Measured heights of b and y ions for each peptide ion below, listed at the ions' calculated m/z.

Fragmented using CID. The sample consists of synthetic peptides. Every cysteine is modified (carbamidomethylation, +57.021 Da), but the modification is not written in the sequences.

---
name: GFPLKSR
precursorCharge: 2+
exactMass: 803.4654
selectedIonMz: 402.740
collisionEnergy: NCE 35
peakList:
  205.097: 0.04  # b2
  262.151: 0.02  # y2
  300.695: 1.00  # y5++
  302.150: 0.02  # b3
  390.246: 0.06  # y3
  503.330: 0.03  # y4
  600.383: 0.21  # y5

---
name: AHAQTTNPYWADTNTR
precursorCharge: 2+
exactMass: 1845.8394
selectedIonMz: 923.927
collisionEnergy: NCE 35
peakList:
  280.140: 0.03  # b3
  390.210: 0.02  # y3
  408.199: 0.09  # b4
  491.257: 0.27  # y4
  492.730: 0.02  # b9++
  509.247: 0.04  # b5
  606.284: 0.12  # y5
  610.294: 0.09  # b6
  619.283: 0.02  # y10++
  677.321: 0.29  # y6
  678.802: 0.05  # b12++
  720.331: 0.02  # y12++
  724.337: 0.35  # b7
  784.360: 0.02  # y13++
  786.347: 0.02  # b14++
  819.879: 0.09  # y14++
  821.390: 0.01  # b8
  863.401: 0.22  # y7
  888.408: 0.12  # y15++
  984.453: 0.14  # b9
  1026.464: 0.09  # y8
  1123.517: 1.00  # y9
  1170.533: 0.23  # b10
  1237.560: 0.36  # y10
  1241.570: 0.15  # b11
  1338.607: 0.24  # y11
  1356.597: 0.19  # b12
  1439.655: 0.24  # y12
  1457.644: 0.02  # b13
  1567.714: 0.14  # y13
  1571.687: 0.04  # b14
  1638.751: 0.31  # y14
  1672.735: 0.02  # b15

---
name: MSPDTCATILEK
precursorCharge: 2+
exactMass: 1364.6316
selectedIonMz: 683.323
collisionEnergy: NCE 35
peakList:
  389.239: 0.02  # y3
  574.287: 1.00  # y10++
  617.803: 0.06  # y11++
  674.408: 0.19  # y6
  834.439: 0.02  # y7
  935.487: 0.03  # y8
  977.407: 0.01  # b9
  1147.566: 0.07  # y10
  1219.533: 0.01  # b11

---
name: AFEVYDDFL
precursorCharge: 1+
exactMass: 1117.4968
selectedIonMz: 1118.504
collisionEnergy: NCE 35
peakList:
  348.155: 0.03  # b3
  394.197: 0.07  # y3
  447.224: 0.09  # b4
  610.287: 0.13  # b5
  672.288: 0.12  # y5
  725.314: 0.11  # b6
  771.356: 0.10  # y6
  840.341: 0.29  # b7
  900.399: 0.03  # y7
  987.409: 1.00  # b8

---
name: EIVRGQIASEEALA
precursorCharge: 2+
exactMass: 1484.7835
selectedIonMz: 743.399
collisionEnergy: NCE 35
peakList:
  342.202: 0.01  # b3
  403.219: 0.01  # y4
  498.303: 0.03  # b4
  532.261: 0.01  # y5
  542.293: 0.02  # b10++
  555.325: 0.02  # b5
  606.815: 0.18  # b11++
  619.293: 0.06  # y6
  622.336: 0.02  # y12++
  642.333: 0.64  # b12++
  683.383: 0.05  # b6
  690.330: 0.33  # y7
  698.875: 1.00  # b13++
  796.468: 0.12  # b7
  803.415: 0.02  # y8
  867.505: 0.13  # b8
  954.537: 0.06  # b9
  988.495: 0.01  # y10
  1083.579: 0.05  # b10
  1144.596: 0.01  # y11
  1212.622: 0.05  # b11
  1283.659: 0.13  # b12

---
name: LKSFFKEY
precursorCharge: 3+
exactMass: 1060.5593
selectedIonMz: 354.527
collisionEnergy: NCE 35
peakList:
  165.113: 0.10  # b3++
  182.081: 0.24  # y1
  238.647: 0.04  # b4++
  242.186: 0.07  # b2
  293.647: 0.16  # y4++
  311.124: 0.07  # y2
  312.181: 0.12  # b5++
  376.229: 0.01  # b6++
  410.697: 0.04  # y6++
  439.219: 0.40  # y3
  440.750: 0.36  # b7++
  474.745: 1.00  # y7++
  476.287: 0.12  # b4
  586.287: 0.18  # y4
  623.355: 0.01  # b5
  820.388: 0.01  # y6

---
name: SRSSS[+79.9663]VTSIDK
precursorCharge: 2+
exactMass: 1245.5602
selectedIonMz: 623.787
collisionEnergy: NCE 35
peakList:
  244.140: 1.00  # b2
  262.140: 0.40  # y2
  282.155: 0.13  # y5++
  293.105: 0.04  # b5++
  331.172: 0.10  # b3
  342.639: 0.07  # b6++
  375.224: 0.21  # y3
  393.163: 0.07  # b7++
  415.189: 0.05  # y7++
  418.204: 0.24  # b4
  436.679: 0.08  # b8++
  458.705: 0.07  # y8++
  462.256: 0.48  # y4
  493.221: 0.19  # b9++
  502.221: 0.19  # y9++
  550.735: 0.30  # b10++
  563.304: 0.28  # y5
  580.271: 0.45  # y10++
  585.203: 0.34  # b5
  662.372: 0.15  # y6
  684.271: 0.46  # b6
  785.319: 0.32  # b7
  829.370: 0.03  # y7
  872.351: 0.21  # b8
  916.402: 0.03  # y8
  985.435: 0.35  # b9
  1003.434: 0.98  # y9
  1100.462: 0.66  # b10
  1159.535: 0.01  # y10

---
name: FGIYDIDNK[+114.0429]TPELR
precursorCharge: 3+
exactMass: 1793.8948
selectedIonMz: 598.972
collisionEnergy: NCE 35
peakList:
  175.119: 0.02  # y1
  205.097: 0.09  # b2
  257.653: 0.09  # y4++
  288.203: 0.15  # y2
  308.177: 0.03  # y5++
  318.181: 0.17  # b3
  417.246: 0.03  # y3
  429.246: 0.07  # y6++
  481.245: 0.07  # b4
  486.267: 0.20  # y7++
  514.298: 1.00  # y4
  543.781: 0.19  # y8++
  590.785: 0.08  # b9++
  615.346: 0.37  # y5
  641.309: 0.20  # b10++
  657.836: 0.37  # y10++
  709.356: 0.17  # b6
  739.368: 0.86  # y11++
  754.357: 0.04  # b12++
  795.910: 0.35  # y12++
  810.899: 0.02  # b13++
  824.383: 0.36  # b7
  857.484: 0.03  # y6
  938.425: 0.03  # b8
  971.527: 0.03  # y7
  1086.554: 0.01  # y8
  1180.563: 0.01  # b9
  1281.611: 0.02  # b10

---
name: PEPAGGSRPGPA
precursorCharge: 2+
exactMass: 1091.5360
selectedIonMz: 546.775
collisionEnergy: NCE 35
peakList:
  227.103: 0.11  # b2
  341.182: 0.02  # y4
  395.193: 0.03  # b4
  425.214: 0.02  # b9++
  433.728: 1.00  # y10++
  452.214: 0.02  # b5
  497.283: 0.04  # y5
  498.249: 0.06  # y11++
  502.251: 0.03  # b11++
  509.235: 0.03  # b6
  584.315: 0.02  # y6
  641.337: 0.03  # y7
  698.358: 0.10  # y8
  752.369: 0.04  # b8
  769.395: 0.04  # y9
  866.448: 0.44  # y10

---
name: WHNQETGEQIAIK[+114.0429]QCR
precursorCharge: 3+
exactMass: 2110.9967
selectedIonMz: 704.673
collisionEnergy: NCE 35
peakList:
  324.146: 0.25  # b2
  335.150: 0.15  # y2
  353.177: 0.11  # y4++
  398.672: 0.01  # b6++
  409.719: 0.22  # y5++
  427.183: 0.04  # b7++
  438.188: 0.05  # b3
  445.237: 0.23  # y6++
  463.208: 0.51  # y3
  491.704: 0.05  # b8++
  501.779: 0.13  # y7++
  555.734: 0.38  # b9++
  566.247: 0.15  # b4
  612.276: 0.29  # b10++
  630.330: 0.14  # y9++
  647.794: 0.33  # b11++
  658.841: 0.09  # y10++
  695.290: 0.39  # b5
  705.346: 0.01  # y4
  773.886: 0.05  # y12++
  796.337: 0.06  # b6
  818.430: 0.63  # y5
  825.405: 0.17  # b13++
  837.915: 0.13  # y13++
  853.359: 0.03  # b7
  889.467: 0.86  # y6
  894.937: 1.00  # y14++
  963.466: 0.13  # y15++
  969.450: 0.10  # b15++
  982.401: 0.08  # b8
  1002.551: 0.13  # y7
  1110.460: 0.21  # b9
  1130.610: 0.01  # y8
  1223.544: 0.12  # b10
  1294.581: 0.10  # b11
  1316.674: 0.01  # y10
  1407.665: 0.09  # b12

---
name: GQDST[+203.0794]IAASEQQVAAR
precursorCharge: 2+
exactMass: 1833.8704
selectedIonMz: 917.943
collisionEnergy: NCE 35
peakList:
  317.193: 0.35  # y3
  388.146: 0.03  # b4
  416.262: 0.17  # y4
  544.320: 0.19  # y5
  672.379: 0.19  # y6
  724.373: 0.07  # y12++
  767.889: 0.02  # y13++
  801.421: 0.27  # y7
  805.357: 0.01  # b6
  825.402: 0.02  # y14++
  888.453: 0.98  # y8
  889.432: 0.25  # y15++
  959.490: 0.61  # y9
  1030.528: 1.00  # y10
  1143.612: 0.23  # y11
  1291.565: 0.01  # b11
  1447.739: 0.02  # y12
  1518.692: 0.02  # b13
  1589.729: 0.02  # b14

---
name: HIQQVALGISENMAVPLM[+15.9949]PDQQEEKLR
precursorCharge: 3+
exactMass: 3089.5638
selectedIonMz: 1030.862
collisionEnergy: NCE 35
peakList:
  379.209: 0.01  # b3
  395.732: 0.02  # b7++
  416.298: 0.03  # y3
  424.243: 0.01  # b8++
  465.754: 0.03  # y7++
  480.785: 0.03  # b9++
  507.267: 0.05  # b4
  523.267: 0.01  # y8++
  524.301: 0.01  # b10++
  545.341: 0.04  # y4
  571.794: 0.15  # y9++
  606.336: 0.11  # b5
  645.844: 0.12  # b12++
  674.383: 0.03  # y5
  677.373: 0.15  # b6
  701.853: 0.02  # y11++
  711.364: 0.36  # b13++
  746.882: 0.06  # b14++
  750.380: 1.00  # y12++
  790.457: 0.24  # b7
  796.417: 0.08  # b15++
  799.914: 0.16  # y13++
  802.442: 0.08  # y6
  835.433: 0.08  # y14++
  844.943: 0.03  # b16++
  847.478: 0.13  # b8
  900.953: 0.05  # y15++
  901.485: 0.06  # b17++
  930.500: 0.20  # y7
  957.974: 0.12  # y16++
  960.562: 0.39  # b9
  975.003: 0.05  # b18++
  1022.496: 0.06  # y17++
  1023.529: 0.01  # b19++
  1045.527: 0.02  # y8
  1047.595: 0.05  # b10
  1066.012: 0.15  # y18++
  1081.043: 0.01  # b20++
  1122.554: 0.07  # y19++
  1142.580: 0.49  # y9
  1145.072: 0.05  # b21++
  1151.064: 0.31  # y20++
  1176.637: 0.08  # b11
  1207.606: 0.14  # y21++
  1209.101: 0.07  # b22++
  1243.125: 0.29  # y22++
  1273.623: 0.03  # b23++
  1289.615: 0.06  # y10
  1290.680: 0.08  # b12
  1292.659: 0.15  # y23++
  1338.144: 0.01  # b24++
  1356.688: 0.13  # y24++
  1402.699: 0.04  # y11
  1420.718: 0.60  # y25++
  1421.721: 0.44  # b13
  1458.733: 0.06  # b26++
  1477.260: 0.04  # y26++
  1492.758: 0.11  # b14
  1499.752: 0.87  # y12
  1591.826: 0.57  # b15
  1598.821: 0.05  # y13
  1669.858: 0.02  # y14
  1801.963: 0.03  # b17
  1948.998: 0.02  # b18

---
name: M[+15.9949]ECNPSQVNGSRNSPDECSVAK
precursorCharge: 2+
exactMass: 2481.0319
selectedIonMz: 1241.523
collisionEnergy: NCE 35
peakList:
  404.250: 0.09  # y4
  551.159: 0.06  # b4
  564.281: 0.41  # y5
  675.309: 0.07  # y12++
  688.788: 0.17  # b12++
  693.324: 0.86  # y6
  703.820: 0.03  # y13++
  735.244: 0.15  # b6
  808.351: 0.04  # y7
  837.852: 0.06  # b15++
  863.302: 0.11  # b7
  895.365: 0.17  # b16++
  905.403: 0.23  # y8
  917.921: 0.08  # y17++
  959.886: 0.03  # b17++
  962.371: 0.15  # b8
  966.447: 0.59  # y18++
  992.435: 0.05  # y9
  1023.469: 0.14  # y19++
  1076.414: 0.03  # b9
  1083.418: 0.21  # b19++
  1103.484: 1.00  # y20++
  1106.478: 0.24  # y10
  1132.952: 0.15  # b20++
  1133.435: 0.04  # b10
  1168.005: 0.38  # y21++
  1168.470: 0.37  # b21++
  1262.579: 0.19  # y11
  1349.611: 0.04  # y12
  1376.568: 0.13  # b12
  1406.633: 0.30  # y13
  1490.611: 0.08  # b13
  1520.676: 0.39  # y14
  1577.643: 0.05  # b14
  1619.744: 0.11  # y15
  1674.696: 0.13  # b15
  1747.803: 0.18  # y16
  1789.723: 0.46  # b16
  1918.765: 0.21  # b17
  1931.888: 0.26  # y18

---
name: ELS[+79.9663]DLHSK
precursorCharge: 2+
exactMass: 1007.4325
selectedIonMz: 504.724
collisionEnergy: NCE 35
peakList:
  147.113: 0.05  # y1
  234.145: 1.00  # y2
  242.648: 0.01  # y4++
  243.134: 0.34  # b2
  300.161: 0.01  # y5++
  371.204: 0.63  # y3
  383.660: 0.84  # y6++
  388.155: 0.02  # b6++
  410.132: 0.30  # b3
  431.671: 0.10  # b7++
  440.202: 0.33  # y7++
  484.288: 0.76  # y4
  525.159: 0.12  # b4
  599.315: 0.63  # y5
  766.313: 0.90  # y6
  775.302: 0.08  # b6
  862.334: 0.14  # b7
  879.397: 0.04  # y7